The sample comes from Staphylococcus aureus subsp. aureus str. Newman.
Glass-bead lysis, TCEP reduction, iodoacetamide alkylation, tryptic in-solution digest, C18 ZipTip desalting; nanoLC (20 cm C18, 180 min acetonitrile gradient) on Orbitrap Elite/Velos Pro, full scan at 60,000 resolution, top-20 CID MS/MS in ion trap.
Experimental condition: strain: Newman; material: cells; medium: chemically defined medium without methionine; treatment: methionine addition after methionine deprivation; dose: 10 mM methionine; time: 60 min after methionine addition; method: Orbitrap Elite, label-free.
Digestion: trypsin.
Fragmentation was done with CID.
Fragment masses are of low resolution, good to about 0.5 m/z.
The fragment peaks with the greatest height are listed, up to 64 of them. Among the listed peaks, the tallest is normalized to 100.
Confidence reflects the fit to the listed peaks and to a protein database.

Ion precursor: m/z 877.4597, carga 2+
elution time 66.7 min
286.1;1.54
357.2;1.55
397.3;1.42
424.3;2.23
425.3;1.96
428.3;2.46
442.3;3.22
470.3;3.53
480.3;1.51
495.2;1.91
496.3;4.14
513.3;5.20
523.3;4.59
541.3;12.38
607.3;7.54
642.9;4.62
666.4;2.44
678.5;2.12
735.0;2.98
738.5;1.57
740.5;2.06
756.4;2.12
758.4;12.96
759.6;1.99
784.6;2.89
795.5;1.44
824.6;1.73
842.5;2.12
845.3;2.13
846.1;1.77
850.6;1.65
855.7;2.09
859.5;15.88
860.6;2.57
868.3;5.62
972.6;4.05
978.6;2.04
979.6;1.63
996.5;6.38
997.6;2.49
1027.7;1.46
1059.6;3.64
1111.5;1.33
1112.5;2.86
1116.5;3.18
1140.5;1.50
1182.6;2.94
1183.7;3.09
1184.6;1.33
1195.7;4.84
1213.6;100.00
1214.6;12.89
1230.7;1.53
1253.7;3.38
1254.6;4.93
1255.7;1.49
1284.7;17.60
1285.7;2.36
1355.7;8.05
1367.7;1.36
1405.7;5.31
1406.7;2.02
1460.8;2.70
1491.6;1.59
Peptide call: GQ(deam)VLAAPGSITPHTEFK, 0.95
Modified residues: deamidation on Q2 | Mass error: +0.1 ppm
Assigned peaks: {"y6": 758.4, "y7 +T": 859.5, "y8 +I": 972.6, "y9 +S": 1059.6, "y10 +G": 1116.5, "y11 +P": 1213.6, "y12 +A": 1284.7, "y12^2": 642.9, "y13 +A": 1355.7, "y14^2 +L": 735.0, "y15^2 +V": 784.6, "b3 +GQ(deam)V": 286.1, "b5 +LA": 470.3, "b6 +A": 541.3, "b11": 996.5, "b13 +PH": 1230.7, "b14^2 +T": 666.4, "b15 +E": 1460.8, "y6-18": 740.5, "y7-17": 842.5, "y11-18": 1195.7, "b6-18": 523.3, "b11-18": 978.6, "a5": 442.3, "a6": 513.3, "y6 13C": 759.6, "y7 13C": 860.6, "b11 13C": 997.6, "y11 13C": 1214.6, "y12 13C": 1285.7}